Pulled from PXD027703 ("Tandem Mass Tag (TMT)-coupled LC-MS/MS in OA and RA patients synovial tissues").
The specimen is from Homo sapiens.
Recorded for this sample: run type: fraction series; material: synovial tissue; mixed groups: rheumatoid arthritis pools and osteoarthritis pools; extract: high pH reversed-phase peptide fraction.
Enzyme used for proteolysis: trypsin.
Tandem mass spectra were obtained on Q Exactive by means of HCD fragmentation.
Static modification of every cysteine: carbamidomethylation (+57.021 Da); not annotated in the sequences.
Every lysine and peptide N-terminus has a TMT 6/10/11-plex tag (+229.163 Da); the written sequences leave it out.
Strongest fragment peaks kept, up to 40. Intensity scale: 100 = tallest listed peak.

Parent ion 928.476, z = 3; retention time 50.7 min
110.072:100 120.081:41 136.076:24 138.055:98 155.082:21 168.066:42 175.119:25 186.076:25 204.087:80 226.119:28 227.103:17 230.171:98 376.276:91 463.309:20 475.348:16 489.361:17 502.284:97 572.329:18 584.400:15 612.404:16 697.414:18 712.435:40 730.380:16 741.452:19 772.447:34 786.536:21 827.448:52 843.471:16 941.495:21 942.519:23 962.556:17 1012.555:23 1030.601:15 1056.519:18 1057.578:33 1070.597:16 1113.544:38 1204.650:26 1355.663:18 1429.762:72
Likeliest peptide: SANPLDNNGIEPGAFEGVTVFHIR - 90%
PTMs: only the fixed ones
Explained intensity: 45%
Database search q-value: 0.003
Species: Homo sapiens
Cleavage: one end was not made by the enzyme
Order not fixed by the main ion series: S1-N3, P4-D6, N8-E11, P12-A14, E16-V18, T19-V20, F21-I23
Peak assignments: 110.072 = immonium H; 230.171 = intact tag; 502.284 = b3; 1429.762 = y13; 827.448 = b6; 120.081 = immonium F; 772.447 = y6; 1057.578 = y9; 226.119 = PGA internal; 1204.650 = y10; 175.119 = y1; 941.495 = b7; 572.329 = y4